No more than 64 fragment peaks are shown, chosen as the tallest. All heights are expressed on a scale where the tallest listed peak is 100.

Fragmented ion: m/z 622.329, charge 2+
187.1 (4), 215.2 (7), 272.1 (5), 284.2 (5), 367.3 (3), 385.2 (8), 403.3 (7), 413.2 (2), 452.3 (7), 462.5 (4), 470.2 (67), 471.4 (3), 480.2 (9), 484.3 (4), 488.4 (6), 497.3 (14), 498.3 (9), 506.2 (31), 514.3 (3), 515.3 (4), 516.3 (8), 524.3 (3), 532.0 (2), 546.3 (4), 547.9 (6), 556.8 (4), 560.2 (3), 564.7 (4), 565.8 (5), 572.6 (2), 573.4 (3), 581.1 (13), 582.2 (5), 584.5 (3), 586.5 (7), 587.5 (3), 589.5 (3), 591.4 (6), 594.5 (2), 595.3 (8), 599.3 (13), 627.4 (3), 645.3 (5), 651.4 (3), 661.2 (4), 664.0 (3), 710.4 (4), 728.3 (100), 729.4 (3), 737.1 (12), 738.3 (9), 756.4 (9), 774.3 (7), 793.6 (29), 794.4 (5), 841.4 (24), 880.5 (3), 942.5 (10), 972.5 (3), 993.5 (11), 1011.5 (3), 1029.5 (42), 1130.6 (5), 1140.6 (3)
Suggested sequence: ITSTLEEPTPR (prob. 99%)
Calculated monoisotopic mass: 1242.6456 Da
Explained intensity: 63%
Backbone bonds with an ion: 8 of 10
Organism: Mus musculus
Matched peaks:
* 187.1 = a2
* 215.2 = b2
* 272.1 = y2
* 284.2 = b3-H2O
* 385.2 = b4-H2O
* 403.3 = b4
* 452.3 = y4-H2O
* 470.2 = y4
* 471.4 = y4+i
* 506.2 = y9-H2O^2
* 515.3 = y9^2
* 516.3 = b5
* 565.8 = y10^2
* 599.3 = y5
* 627.4 = b6-H2O
* 645.3 = b6
* 728.3 = y6
* 729.4 = y6+i
* 756.4 = b7-H2O
* 774.3 = b7
* 841.4 = y7
* 942.5 = y8
* 972.5 = b9
* 1011.5 = y9-H2O
* 1029.5 = y9
* 1130.6 = y10

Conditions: Species in the dataset: Mus musculus and Rattus norvegicus. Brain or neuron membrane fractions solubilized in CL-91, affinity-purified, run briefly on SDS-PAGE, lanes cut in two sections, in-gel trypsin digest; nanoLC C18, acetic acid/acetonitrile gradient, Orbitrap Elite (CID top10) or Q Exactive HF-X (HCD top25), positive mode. Sample conditions: material: brain membrane fraction; treatment: affinity purification with anti-NRX1A; method: Orbitrap Elite, CID top10. Digestion was done with trypsin. Fragmentation type: CID. The fragment scans are low resolution (about ±0.5 m/z).